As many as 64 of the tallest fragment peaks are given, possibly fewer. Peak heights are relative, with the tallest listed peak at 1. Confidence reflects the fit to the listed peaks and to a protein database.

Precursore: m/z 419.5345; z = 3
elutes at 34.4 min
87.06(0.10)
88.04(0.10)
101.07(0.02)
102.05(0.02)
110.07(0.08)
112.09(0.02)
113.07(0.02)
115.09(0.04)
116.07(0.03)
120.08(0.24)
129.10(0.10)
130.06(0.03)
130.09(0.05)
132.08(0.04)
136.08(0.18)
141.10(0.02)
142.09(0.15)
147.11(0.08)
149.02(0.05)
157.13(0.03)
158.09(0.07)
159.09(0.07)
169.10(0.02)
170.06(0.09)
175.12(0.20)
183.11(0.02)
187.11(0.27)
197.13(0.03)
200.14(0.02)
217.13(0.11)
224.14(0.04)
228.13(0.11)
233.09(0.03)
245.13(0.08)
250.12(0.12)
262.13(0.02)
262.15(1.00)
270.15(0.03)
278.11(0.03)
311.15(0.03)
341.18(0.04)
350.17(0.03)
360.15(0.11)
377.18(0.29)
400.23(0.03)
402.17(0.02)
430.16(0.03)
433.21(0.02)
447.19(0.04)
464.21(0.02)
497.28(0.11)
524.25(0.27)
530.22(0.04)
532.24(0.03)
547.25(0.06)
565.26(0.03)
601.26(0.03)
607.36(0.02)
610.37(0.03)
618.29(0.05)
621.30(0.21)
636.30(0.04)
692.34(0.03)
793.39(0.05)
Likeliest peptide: NYK[Carboxymethyl]TAPFDSR
Match probability: 0.75
Precursor neutral mass: 1255.582 Da
Assignments:
87.06 → a1
88.04 → Imm-D
112.09 → Imm-R-NH3
120.08 → Imm-F
136.08 → Imm-Y
141.10 → AP-CO internal
158.09 → y1-NH3
169.10 → AP internal
175.12 → y1
245.13 → y2-NH3
250.12 → a2
262.15 → y2
270.15 → TAP internal
278.11 → b2
311.15 → y5 2+
350.17 → YK[Carboxymethyl] internal
360.15 → y3-NH3
377.18 → y3
447.19 → b3-NH3
464.21 → b3
524.25 → y4
547.25 → b4-H2O
565.26 → b4
618.29 → b5-H2O
621.30 → y5
636.30 → b5
692.34 → y6
793.39 → y7

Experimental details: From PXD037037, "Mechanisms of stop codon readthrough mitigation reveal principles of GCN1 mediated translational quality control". Species in the dataset: Caenorhabditis elegans and Homo sapiens. enzyme=trypsin. Setup: Q Exactive HF, HCD.